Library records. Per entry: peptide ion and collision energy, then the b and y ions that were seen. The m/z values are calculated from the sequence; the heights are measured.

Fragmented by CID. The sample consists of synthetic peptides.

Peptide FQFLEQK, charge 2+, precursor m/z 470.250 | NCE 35
147.113 : 1 (y1)
259.153 : 11 (y4 2+)
275.171 : 5 (y2)
276.134 : 42 (b2)
332.687 : 1 (y5 2+)
396.716 : 3 (y6 2+)
404.214 : 4 (y3)
423.203 : 7 (b3)
517.298 : 11 (y4)
536.287 : 3 (b4)
664.366 : 100 (y5)
665.329 : 21 (b5)
792.425 : 3 (y6)
793.388 : 3 (b6)

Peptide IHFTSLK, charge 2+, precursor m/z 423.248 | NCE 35
147.113 : 4 (y1)
251.150 : 47 (b2)
260.197 : 2 (y2)
347.229 : 2 (y3)
350.195 : 18 (b6 2+)
366.706 : 96 (y6 2+)
398.219 : 5 (b3)
448.277 : 7 (y4)
499.266 : 1 (b4)
586.298 : 2 (b5)
595.345 : 100 (y5)
699.382 : 7 (b6)
732.404 : 6 (y6)

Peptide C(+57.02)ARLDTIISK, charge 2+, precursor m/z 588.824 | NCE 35
232.075 : 1 (b2)
234.145 : 33 (y2)
281.184 : 1 (y5 2+)
338.697 : 1 (y6 2+)
347.229 : 19 (y3)
359.171 : 2 (b6 2+)
388.176 : 4 (b3)
395.239 : 1 (y7 2+)
415.713 : 5 (b7 2+)
460.313 : 10 (y4)
472.255 : 4 (b8 2+)
473.290 : 2 (y8 2+)
501.260 : 4 (b4)
508.809 : 3 (y9 2+)
515.771 : 5 (b9 2+)
561.361 : 45 (y5)
616.287 : 50 (b5)
676.388 : 3 (y6)
717.335 : 13 (b6)
789.472 : 5 (y7)
830.419 : 66 (b7)
943.503 : 100 (b8)
945.573 : 2 (y8)
1016.610 : 1 (y9)
1030.535 : 26 (b9)

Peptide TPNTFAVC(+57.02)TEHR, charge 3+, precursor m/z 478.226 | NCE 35
175.119 : 4 (y1)
199.108 : 31 (b2)
221.114 : 1 (y3 2+)
271.638 : 4 (y4 2+)
312.178 : 30 (y2)
313.151 : 4 (b3)
351.653 : 19 (y5 2+)
401.187 : 12 (y6 2+)
414.198 : 7 (b4)
436.706 : 15 (y7 2+)
441.220 : 8 (y3)
510.240 : 24 (y8 2+)
542.268 : 40 (y4)
560.764 : 16 (y9 2+)
561.267 : 15 (b5)
617.785 : 100 (y10 2+)
632.304 : 24 (b6)
702.299 : 26 (y5)
731.372 : 17 (b7)
801.367 : 5 (y6)
872.404 : 2 (y7)
891.403 : 1 (b8)
992.451 : 1 (b9)
1019.473 : 1 (y8)
1121.493 : 1 (b10)

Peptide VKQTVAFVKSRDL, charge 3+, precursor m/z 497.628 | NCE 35
202.119 : 1 (y3 2+)
228.171 : 11 (b2)
229.142 : 1 (b4 2+)
247.129 : 1 (y2)
309.682 : 2 (y5 2+)
314.195 : 1 (b6 2+)
356.229 : 5 (b3)
359.216 : 2 (y6 2+)
387.729 : 1 (b7 2+)
403.230 : 1 (y3)
432.751 : 3 (y7 2+)
437.263 : 1 (b8 2+)
457.277 : 1 (b4)
468.269 : 5 (y8 2+)
490.262 : 7 (y4)
501.311 : 1 (b9 2+)
517.803 : 5 (y9 2+)
544.827 : 1 (b10 2+)
556.345 : 1 (b5)
568.327 : 21 (y10 2+)
618.357 : 9 (y5)
627.382 : 1 (b6)
632.356 : 100 (y11 2+)
680.391 : 1 (b12 2+)
696.404 : 6 (y12 2+)
717.425 : 4 (y6)
774.451 : 3 (b7)
864.494 : 2 (y7)
873.519 : 2 (b8)
935.531 : 2 (y8)
1001.614 : 1 (b9)
1034.599 : 1 (y9)
1135.647 : 1 (y10)
1263.706 : 1 (y11)

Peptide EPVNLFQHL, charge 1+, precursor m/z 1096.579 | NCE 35
397.219 : 10 (y3)
440.214 : 1 (b4)
544.288 : 20 (y4)
553.298 : 3 (b5)
657.372 : 13 (y5)
700.366 : 7 (b6)
771.415 : 56 (y6)
828.425 : 25 (b7)
870.483 : 16 (y7)
965.484 : 100 (b8)
967.536 : 54 (y8)

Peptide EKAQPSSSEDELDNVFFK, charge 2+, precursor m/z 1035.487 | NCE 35
294.181 : 2 (y2)
329.182 : 2 (b3)
441.250 : 14 (y3)
457.241 : 9 (b4)
530.233 : 1 (b10 2+)
540.318 : 4 (y4)
554.293 : 2 (b5)
594.754 : 1 (b11 2+)
641.325 : 2 (b6)
654.361 : 32 (y5)
671.812 : 1 (y11 2+)
715.328 : 2 (y12 2+)
728.357 : 2 (b7)
765.831 : 1 (b14 2+)
769.388 : 9 (y6)
807.370 : 13 (y14 2+)
815.366 : 4 (b15 2+)
815.389 : 4 (b8)
871.399 : 8 (y15 2+)
882.472 : 8 (y7)
888.900 : 3 (b16 2+)
944.432 : 3 (b9)
962.434 : 6 (b17 2+)
1011.515 : 24 (y8)
1059.459 : 16 (b10)
1126.542 : 10 (y9)
1188.501 : 5 (b11)
1255.584 : 6 (y10)
1301.586 : 4 (b12)
1342.616 : 12 (y11)
1416.613 : 23 (b13)
1429.648 : 9 (y12)
1516.680 : 5 (y13)
1530.655 : 2 (b14)
1613.733 : 100 (y14)
1629.724 : 8 (b15)
1741.792 : 5 (y15)
1776.792 : 5 (b16)
1812.829 : 8 (y16)
1923.861 : 2 (b17)

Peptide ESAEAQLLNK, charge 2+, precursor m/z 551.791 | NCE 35
217.082 : 4 (b2)
261.156 : 77 (y2)
288.119 : 3 (b3)
308.195 : 3 (y5 2+)
374.240 : 64 (y3)
408.235 : 4 (y7 2+)
417.162 : 10 (b4)
443.753 : 31 (y8 2+)
487.269 : 100 (y9 2+)
487.324 : 100 (y4)
488.199 : 31 (b5)
615.382 : 66 (y5)
616.257 : 32 (b6)
686.420 : 100 (y6)
729.341 : 10 (b7)
815.462 : 18 (y7)
842.425 : 26 (b8)
886.499 : 18 (y8)
956.468 : 33 (b9)
973.531 : 20 (y9)

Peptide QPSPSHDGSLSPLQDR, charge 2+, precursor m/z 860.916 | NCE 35
290.146 : 2 (y2)
313.151 : 2 (b3)
410.203 : 1 (b4)
418.204 : 8 (y3)
447.191 : 6 (b9 2+)
458.248 : 4 (y8 2+)
497.235 : 6 (b5)
531.289 : 5 (y4)
544.273 : 7 (y10 2+)
547.249 : 2 (b11 2+)
628.341 : 32 (y5)
634.294 : 2 (b6)
652.318 : 4 (b13 2+)
656.318 : 6 (y12 2+)
715.373 : 25 (y6)
716.347 : 13 (b14 2+)
748.360 : 31 (y14 2+)
749.321 : 4 (b7)
796.887 : 66 (y15 2+)
806.343 : 17 (b8)
828.457 : 100 (y7)
893.375 : 2 (b9)
915.489 : 5 (y8)
972.511 : 27 (y9)
1006.459 : 2 (b10)
1087.538 : 7 (y10)
1093.491 : 3 (b11)
1190.544 : 2 (b12)
1303.628 : 2 (b13)
1408.682 : 2 (y13)
1431.686 : 2 (b14)
1495.714 : 3 (y14)
1546.713 : 5 (b15)
1592.766 : 8 (y15)